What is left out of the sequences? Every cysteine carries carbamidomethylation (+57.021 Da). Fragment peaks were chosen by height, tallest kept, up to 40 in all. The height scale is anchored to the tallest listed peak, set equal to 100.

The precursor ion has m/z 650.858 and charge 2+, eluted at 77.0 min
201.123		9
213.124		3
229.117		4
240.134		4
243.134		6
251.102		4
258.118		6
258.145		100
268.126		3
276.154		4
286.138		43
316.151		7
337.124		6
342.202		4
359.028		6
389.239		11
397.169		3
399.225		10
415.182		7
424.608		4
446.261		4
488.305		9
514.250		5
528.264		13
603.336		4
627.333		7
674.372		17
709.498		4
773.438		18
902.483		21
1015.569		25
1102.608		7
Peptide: GDLLEVKDGNLK
Assignment confidence: 90%
Modifications: none
Elemental formula: C56H97N15O20
Bonds covered: 4 of 11
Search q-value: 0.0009
Protein: N-alpha-acetyltransferase 25, NatB auxiliary subunit (NAA25, Q14CX7)
Observed mass: 1299.701 Da
Stretches of unproven order: G1-L3, K7-K12
Peak assignments:
674.372 y6
773.438 y7
902.483 y8
1015.569 y9
286.138 b3
399.225 b4
528.264 b5
627.333 b6
268.126 b3-H2O
258.145 a3
201.123 internal DL-CO
229.117 internal DL
243.134 internal LE
342.202 internal DLL

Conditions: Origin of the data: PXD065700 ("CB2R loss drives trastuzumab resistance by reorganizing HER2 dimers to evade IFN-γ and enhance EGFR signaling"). The sample derives from Homo sapiens. The digesting enzyme was trypsin. Acquisition details: instrument Q Exactive, fragmentation HCD.